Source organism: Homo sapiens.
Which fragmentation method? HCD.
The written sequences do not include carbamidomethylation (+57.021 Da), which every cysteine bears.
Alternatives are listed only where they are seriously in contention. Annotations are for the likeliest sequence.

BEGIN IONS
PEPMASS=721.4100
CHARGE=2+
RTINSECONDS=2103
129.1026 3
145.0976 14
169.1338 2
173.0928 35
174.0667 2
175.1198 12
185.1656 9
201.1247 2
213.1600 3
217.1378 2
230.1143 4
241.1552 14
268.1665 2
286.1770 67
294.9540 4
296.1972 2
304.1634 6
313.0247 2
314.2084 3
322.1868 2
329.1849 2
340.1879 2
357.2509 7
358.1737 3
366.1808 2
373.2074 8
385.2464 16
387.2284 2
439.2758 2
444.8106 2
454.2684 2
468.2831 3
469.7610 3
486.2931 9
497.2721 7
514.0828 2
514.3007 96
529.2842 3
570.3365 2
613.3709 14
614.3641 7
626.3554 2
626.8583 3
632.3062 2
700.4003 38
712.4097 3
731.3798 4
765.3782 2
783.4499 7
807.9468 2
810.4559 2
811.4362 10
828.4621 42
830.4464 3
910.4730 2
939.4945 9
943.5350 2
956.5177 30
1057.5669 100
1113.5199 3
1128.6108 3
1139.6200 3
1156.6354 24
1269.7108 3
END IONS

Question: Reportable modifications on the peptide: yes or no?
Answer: The answer is no.

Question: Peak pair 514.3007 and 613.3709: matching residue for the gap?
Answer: The residue mass of valine (V) is 99.0684, which matches the gap of 99.0702.

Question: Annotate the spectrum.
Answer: 175.1198: y1 +R; 304.1634: y2 +E; 514.3007: y4 +PI; 613.3709: y5 +V; 700.4003: y6 +S; 828.4621: y7 +Q; 956.5177: y8 +Q; 1057.5669: y9 +T; 529.2842: y9 2+; 1156.6354: y10 +V; 1269.7108: y11 +L; 173.0928: b2 +TA; 286.1770: b3 +L; 385.2464: b4 +V; 486.2931: b5 +T; 497.2721: y4-NH3; 810.4559: y7-H2O; 939.4945: y8-NH3; 469.7610: y8-H2O 2+; 626.3554: y11-H2O 2+; 268.1665: b3-H2O; 468.2831: b5-H2O; 811.4362: b8-H2O; 145.0976: a2; 357.2509: a4; 185.1656: int(LV-CO); 201.1247: int(VT); 213.1600: int(LV); 230.1143: int(TQ); 296.1972: int(LVT-H2O); 314.2084: int(LVT); 329.1849: int(VTQ); 340.1879: int(PIE); 358.1737: int(TQQ); 626.8583: y11-H2O 2+ isotope

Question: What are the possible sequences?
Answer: TALVTQQSVPIER
Assignment confidence: secure
Next best: none close

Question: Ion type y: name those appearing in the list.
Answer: y1, y2, y4, y5, y6, y7, y8, y9, y10 and y11.

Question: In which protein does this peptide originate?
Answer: Zinc finger protein 354C (ZNF354C, Q86Y25), residues 173 to 185.

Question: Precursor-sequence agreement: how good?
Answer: Expected m/z 721.4041; deviation +8.2 ppm.